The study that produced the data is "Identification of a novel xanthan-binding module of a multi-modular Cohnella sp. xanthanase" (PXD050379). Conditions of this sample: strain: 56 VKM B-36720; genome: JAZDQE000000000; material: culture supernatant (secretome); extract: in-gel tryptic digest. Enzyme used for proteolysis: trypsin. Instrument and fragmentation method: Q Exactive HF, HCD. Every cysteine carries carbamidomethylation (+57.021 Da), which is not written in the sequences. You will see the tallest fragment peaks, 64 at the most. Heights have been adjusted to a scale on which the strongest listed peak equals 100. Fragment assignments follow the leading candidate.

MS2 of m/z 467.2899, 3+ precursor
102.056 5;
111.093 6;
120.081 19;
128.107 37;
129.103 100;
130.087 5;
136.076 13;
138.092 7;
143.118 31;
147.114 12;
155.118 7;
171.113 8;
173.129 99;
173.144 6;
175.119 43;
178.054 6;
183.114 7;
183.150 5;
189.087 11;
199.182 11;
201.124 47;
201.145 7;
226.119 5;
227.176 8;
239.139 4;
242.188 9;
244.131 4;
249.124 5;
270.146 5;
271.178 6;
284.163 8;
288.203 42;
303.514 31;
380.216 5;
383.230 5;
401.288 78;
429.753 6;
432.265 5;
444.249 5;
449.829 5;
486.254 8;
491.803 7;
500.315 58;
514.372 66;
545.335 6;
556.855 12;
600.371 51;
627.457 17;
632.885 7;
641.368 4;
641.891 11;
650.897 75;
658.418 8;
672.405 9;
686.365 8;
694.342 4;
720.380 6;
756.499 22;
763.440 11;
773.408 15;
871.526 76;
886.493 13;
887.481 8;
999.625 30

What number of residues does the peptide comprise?
11 residues in total.

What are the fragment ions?
102.056: immonium E
175.119: y1
201.124: b3++
201.145: y3++
271.178: y2-NH3
288.203: y2
383.230: b3-H2O
401.288: y3
491.803: y8-NH3++
500.315: y8++
514.372: y4
556.855: y9++
886.493: b7
999.625: y8

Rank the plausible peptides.
MRLVTERLIIR - fairly high